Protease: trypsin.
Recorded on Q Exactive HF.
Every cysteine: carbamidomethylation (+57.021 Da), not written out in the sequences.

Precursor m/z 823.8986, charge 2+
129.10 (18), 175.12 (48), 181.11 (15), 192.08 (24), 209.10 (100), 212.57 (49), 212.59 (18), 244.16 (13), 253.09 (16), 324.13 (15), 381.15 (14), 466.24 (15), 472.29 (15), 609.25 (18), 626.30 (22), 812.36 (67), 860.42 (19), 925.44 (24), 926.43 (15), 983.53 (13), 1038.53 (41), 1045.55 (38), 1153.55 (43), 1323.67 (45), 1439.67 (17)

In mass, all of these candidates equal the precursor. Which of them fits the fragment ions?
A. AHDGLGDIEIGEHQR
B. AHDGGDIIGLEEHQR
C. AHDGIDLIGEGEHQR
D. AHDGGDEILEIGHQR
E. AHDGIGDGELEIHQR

C, which is AHDGIDLIGEGEHQR.

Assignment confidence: 0.99
Interpreted peaks:
175.12: y(1)
181.11: a(2)
209.10: b(2)
253.09: int(HD)
324.13: b(3)
381.15: b(4)
609.25: b(6)
626.30: y(5)
812.36: y(7)
925.44: y(8)
1038.53: y(9)
1153.55: y(10)
1323.67: y(12)